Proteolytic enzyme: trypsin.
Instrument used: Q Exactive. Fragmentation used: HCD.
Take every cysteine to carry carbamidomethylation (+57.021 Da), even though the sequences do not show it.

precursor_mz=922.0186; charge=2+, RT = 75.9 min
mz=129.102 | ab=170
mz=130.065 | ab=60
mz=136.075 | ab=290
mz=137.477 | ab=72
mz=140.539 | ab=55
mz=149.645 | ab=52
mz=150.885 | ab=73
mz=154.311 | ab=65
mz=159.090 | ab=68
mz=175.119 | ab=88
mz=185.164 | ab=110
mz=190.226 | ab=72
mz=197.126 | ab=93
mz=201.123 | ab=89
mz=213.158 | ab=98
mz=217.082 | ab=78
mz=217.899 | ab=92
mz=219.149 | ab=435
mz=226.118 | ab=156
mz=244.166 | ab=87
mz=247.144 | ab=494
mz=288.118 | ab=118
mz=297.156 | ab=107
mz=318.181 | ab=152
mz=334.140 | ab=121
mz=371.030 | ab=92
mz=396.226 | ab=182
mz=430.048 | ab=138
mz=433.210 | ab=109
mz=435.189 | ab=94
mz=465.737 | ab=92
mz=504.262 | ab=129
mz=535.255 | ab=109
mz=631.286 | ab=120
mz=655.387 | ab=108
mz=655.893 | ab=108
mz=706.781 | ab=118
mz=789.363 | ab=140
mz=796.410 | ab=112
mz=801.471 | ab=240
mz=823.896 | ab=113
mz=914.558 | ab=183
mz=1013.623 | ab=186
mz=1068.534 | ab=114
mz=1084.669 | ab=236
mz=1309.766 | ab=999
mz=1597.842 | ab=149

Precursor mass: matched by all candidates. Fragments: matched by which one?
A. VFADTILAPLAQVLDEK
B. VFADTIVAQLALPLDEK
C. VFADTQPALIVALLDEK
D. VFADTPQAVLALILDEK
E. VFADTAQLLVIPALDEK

(D)

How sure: 99%
Peak labels:
- y4, 504.262
- y7, 801.471
- y8, 914.558
- y9, 1013.623
- y10, 1084.669
- y12, 1309.766
- y12^2+, 655.387
- b2, 247.144
- b3, 318.181
- b4, 433.210
- y1-H2O, 129.102
- a2, 219.149
- int. VL-CO, 185.164
- int. VL, 213.158
- int. DT, 217.082
- int. PQ, 226.118
- int. ADT, 288.118
- int. PQA, 297.156
- int. FAD, 334.140
- int. PQAV, 396.226
- int. FADT, 435.189
- y12^2+ iso1, 655.893